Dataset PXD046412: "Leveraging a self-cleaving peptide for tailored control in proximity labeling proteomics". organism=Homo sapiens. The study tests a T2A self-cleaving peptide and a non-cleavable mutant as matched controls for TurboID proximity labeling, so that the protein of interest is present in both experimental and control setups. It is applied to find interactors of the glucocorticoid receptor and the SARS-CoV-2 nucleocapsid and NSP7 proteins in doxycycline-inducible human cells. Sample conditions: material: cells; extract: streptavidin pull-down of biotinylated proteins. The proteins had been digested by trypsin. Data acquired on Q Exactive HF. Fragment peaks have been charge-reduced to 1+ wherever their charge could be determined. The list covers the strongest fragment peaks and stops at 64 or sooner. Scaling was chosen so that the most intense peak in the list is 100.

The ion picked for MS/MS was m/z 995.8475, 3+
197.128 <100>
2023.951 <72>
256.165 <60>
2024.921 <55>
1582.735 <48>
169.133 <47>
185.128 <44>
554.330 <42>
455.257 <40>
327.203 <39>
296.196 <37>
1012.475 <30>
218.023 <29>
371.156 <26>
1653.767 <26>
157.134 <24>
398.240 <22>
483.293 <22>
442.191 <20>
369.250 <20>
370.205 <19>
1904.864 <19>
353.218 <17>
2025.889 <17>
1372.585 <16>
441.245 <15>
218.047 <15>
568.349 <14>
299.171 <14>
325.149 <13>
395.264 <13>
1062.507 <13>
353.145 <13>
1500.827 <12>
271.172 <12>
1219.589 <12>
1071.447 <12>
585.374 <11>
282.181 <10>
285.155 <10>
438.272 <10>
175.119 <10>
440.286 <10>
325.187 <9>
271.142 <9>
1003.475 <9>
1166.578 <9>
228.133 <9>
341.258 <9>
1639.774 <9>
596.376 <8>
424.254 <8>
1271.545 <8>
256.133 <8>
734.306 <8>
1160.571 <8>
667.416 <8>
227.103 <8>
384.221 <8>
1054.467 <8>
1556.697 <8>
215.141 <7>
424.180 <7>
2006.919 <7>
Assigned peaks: 734.306 is y6 | 1071.447 is y9 | 1271.545 is y11 | 1372.585 is y12 | 1582.735 is y14 | 1653.767 is y15 | 2023.951 is y19 | 1012.475 is y19(2+) | 185.128 is b2 | 256.165 is b3 | 369.250 is b4 | 440.286 is b5 | 568.349 is b7 | 667.416 is b8 | 1500.827 is b17 | 2006.919 is y19-NH3 | 1003.475 is y19-H2O(2+) | 157.134 is a2 | 228.133 is int. AGV | 282.181 is int. API | 296.196 is int. VPV | 299.171 is int. AAGV | 325.187 is int. AGVP | 327.203 is int. AIAA | 353.218 is int. GVPV | 371.156 is int. PGTD | 395.264 is int. VPVV | 442.191 is int. PGTDA
Peptide candidates:
1. AIAIAAGVPVVPGTDAPITSLHEAHEFSNT (90%)
Modified residues: none
Elemental formula: C133H209N35O43
Error: -1.2 ppm
Intensity explained: 49%
Bonds covered: 14 of 29
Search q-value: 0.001
Organism: Homo sapiens